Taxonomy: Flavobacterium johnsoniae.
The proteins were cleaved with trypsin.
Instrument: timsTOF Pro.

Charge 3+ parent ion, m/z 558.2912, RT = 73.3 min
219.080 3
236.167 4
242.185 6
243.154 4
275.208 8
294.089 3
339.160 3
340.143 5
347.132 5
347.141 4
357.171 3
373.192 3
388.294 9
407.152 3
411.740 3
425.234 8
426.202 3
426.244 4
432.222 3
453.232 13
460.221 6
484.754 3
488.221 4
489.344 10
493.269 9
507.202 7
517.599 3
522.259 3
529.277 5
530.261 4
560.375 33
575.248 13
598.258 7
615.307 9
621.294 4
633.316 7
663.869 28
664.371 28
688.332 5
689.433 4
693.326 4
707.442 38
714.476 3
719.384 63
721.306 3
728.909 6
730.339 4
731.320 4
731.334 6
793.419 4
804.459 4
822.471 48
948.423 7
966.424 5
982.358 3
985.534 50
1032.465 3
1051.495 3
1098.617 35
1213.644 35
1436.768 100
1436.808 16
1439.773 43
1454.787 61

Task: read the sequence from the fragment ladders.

A neutral mass of 1671.852 Da follows from the precursor at m/z 558.2912 with charge 3+.

We read the y series from the C-terminus, starting from water plus a proton (19.018):
y2 275.208: +256.190 = a mass that would fit K + K
y3 388.294: +113.086 = L/I
y4 489.344: +101.050 = T
y5 560.375: +71.031 = A
y6 707.442: +147.067 = F
y7 822.471: +115.029 = D
y8 985.534: +163.063 = Y
y9 1098.617: +113.083 = L/I
y10 1213.644: +115.027 = D
y12 1454.787: +241.143 = a gap (could be L/I + Q, in either order)
Last y ion to MH+: 218.07 = a gap (could be A + M(+15.99), or M + S, in either order)

The b-ion series, read from the N-terminus, with a start of 1.007 (one proton):
b2 219.080: +218.073 = a gap (could be A + M(+15.99), or M + S, in either order)
b3 347.141: +128.061 = Q
b4 460.221: +113.080 = L/I
b5 575.248: +115.027 = D
b6 688.332: +113.084 = L/I
b8 966.424: +278.092 = a gap (could be D + Y, or F + M, or M + M(+15.99), in either order)

Reading, N- to C-terminus: <gap 218.073>QLDLYDFATL<gap 256.190> (unresolved stretches are given as masses). Read L as L or I.

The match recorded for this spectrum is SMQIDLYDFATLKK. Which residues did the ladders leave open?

218.073 Da is SM, whose residues add up to 218.073.
256.190 Da is KK, whose residues add up to 256.190.
Total: 1671.854 Da calculated, 1671.852 Da from the precursor.

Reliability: 0.99
Fragment ions: b2 at 219.080; y4-18^2+ at 236.167; int(LK) at 242.185; y2 at 275.208; b3 at 347.141; int(MQI) at 373.192; y3 at 388.294; y7^2+ at 411.740; b4 at 460.221; y8-17^2+ at 484.754; y4 at 489.344; y8^2+ at 493.269; y13^3+ at 529.277; y5 at 560.375; b5 at 575.248; y11^2+ at 663.869; y11^2+ isotope at 664.371; b6 at 688.332; y6-18 at 689.433; y6 at 707.442; y12-17^2+ at 719.384; y13^2+ at 793.419; y7-18 at 804.459; y7 at 822.471; b8-18 at 948.423; b8 at 966.424; y8 at 985.534; y9 at 1098.617; y10 at 1213.644; y12-18 at 1436.768; y12 at 1454.787